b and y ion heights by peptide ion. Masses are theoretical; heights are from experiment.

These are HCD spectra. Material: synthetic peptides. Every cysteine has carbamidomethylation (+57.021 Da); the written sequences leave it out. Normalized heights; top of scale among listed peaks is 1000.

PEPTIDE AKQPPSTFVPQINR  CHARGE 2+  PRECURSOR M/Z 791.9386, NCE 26
200.139: 100 <b2>
328.198: 180 <b3>
425.251: 20 <b4>
579.817: 20 <y10++>
627.357: 160 <y5>
628.343: 1000 <y11++>
692.373: 30 <y12++>
726.426: 20 <y6>
873.494: 30 <y7>
956.520: 30 <b9>
974.542: 10 <y8>
1061.574: 10 <y9>
1158.627: 90 <y10>
1255.679: 380 <y11>

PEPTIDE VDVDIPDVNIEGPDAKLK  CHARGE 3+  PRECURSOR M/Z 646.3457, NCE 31
147.113: 40 <y1>
215.103: 490 <b2>
260.197: 70 <y2>
314.171: 60 <b3>
336.208: 20 <y6++>
364.719: 20 <y7++>
388.292: 40 <y3>
429.198: 220 <b4>
459.329: 100 <y4>
542.282: 80 <b5>
542.803: 10 <y10++>
592.338: 60 <y11++>
649.851: 20 <y12++>
671.409: 80 <y6>
698.378: 1000 <y13++>
728.430: 350 <y7>
754.362: 20 <b7>
754.920: 160 <y14++>
812.433: 60 <y15++>
853.430: 20 <b8>
857.473: 310 <y8>
861.967: 50 <y16++>
919.481: 30 <y17++>
967.473: 30 <b9>
970.557: 100 <y9>
1084.600: 160 <y10>
1183.668: 50 <y11>
1298.695: 40 <y12>
1395.748: 130 <y13>

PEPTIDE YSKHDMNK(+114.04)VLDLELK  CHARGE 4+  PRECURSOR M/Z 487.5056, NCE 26
147.113: 140 <y1>
251.103: 30 <b2>
251.665: 40 <y4++>
258.632: 30 <b4++>
260.197: 290 <y2>
316.145: 80 <b5++>
365.721: 60 <y6++>
373.506: 100 <b8+++>
381.666: 40 <b6++>
389.239: 170 <y3>
406.529: 260 <b9+++>
444.224: 190 <b10+++>
482.566: 140 <b11+++>
502.324: 420 <y4>
520.261: 60 <b12+++>
536.324: 30 <y8++>
559.756: 170 <b8++>
563.275: 30 <b13+++>
566.307: 30 <y13+++>
595.317: 250 <y14+++>
609.290: 380 <b9++>
617.350: 1000 <y5>
665.832: 100 <b10++>
723.346: 120 <b11++>
730.435: 850 <y6>
779.888: 60 <b12++>
829.503: 80 <y7>
844.409: 60 <b13++>

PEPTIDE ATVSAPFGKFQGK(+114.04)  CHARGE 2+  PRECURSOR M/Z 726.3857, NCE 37
173.092: 400 <b2>
261.156: 380 <y1>
272.160: 40 <b3>
318.177: 460 <y2>
359.193: 140 <b4>
430.237: 530 <b9++>
446.236: 90 <y3>
511.775: 160 <y8++>
593.304: 260 <y4>
721.399: 220 <y5>
778.421: 420 <y6>
925.489: 310 <y7>
1022.542: 1000 <y8>
1093.579: 90 <y9>
1180.611: 90 <y10>

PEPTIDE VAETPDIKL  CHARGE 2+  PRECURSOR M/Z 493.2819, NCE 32
132.102: 80 <y1>
171.113: 1000 <b2>
260.197: 820 <y2>
293.184: 180 <y5++>
300.155: 190 <b3>
343.708: 20 <y6++>
373.281: 460 <y3>
401.203: 80 <b4>
488.308: 80 <y4>
585.361: 900 <y5>
686.408: 420 <y6>
815.451: 450 <y7>
886.488: 690 <y8>

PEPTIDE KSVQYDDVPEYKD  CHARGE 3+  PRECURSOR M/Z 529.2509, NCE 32
134.045: 50 <y1>
216.134: 10 <b2>
262.140: 160 <y2>
315.203: 50 <b3>
326.153: 1000 <y5++>
361.179: 20 <b6++>
418.693: 20 <b7++>
425.203: 270 <y3>
443.261: 120 <b4>
554.246: 120 <y4>
606.325: 70 <b5>
651.298: 780 <y5>
721.352: 80 <b6>
750.367: 20 <y6>
836.378: 850 <b7>
865.394: 20 <y7>
935.447: 110 <b8>